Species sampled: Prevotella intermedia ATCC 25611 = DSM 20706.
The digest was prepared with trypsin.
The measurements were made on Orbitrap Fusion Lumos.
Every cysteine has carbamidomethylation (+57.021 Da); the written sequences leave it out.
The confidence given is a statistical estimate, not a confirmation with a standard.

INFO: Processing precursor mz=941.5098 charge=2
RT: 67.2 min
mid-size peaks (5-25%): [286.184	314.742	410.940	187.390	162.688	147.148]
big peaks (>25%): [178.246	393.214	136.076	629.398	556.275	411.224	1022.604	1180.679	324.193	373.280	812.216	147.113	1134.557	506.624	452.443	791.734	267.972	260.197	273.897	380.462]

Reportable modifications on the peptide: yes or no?
Yes, this peptide carries cyclisation to pyroglutamate on the N-terminus.

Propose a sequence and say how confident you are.
[Gln->pyro-Glu]-QVLSYQSAFFVQQLLK 0.99

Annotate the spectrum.
y1 147.113 | y2 260.197 | y3 373.280 | y5 629.398 | y8 1022.604 | y10 1180.679 | b3 324.193 | b4 411.224 | b4-H2O 393.214 | b5-H2O 556.275 | imm(Y) 136.076

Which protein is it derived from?
Transglycosylase (CTM59_02325, A0A2M8TM29), residues 634 to 649 (not unique: other genes encoding it, 13).

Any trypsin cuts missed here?
Count: 0.

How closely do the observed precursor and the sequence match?
The calculated m/z comes out at 941.5091, for an error of +0.7 ppm.

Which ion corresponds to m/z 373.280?
Peak at m/z 373.280, assigned y3: the last 3 residues (LLK), charge 1+.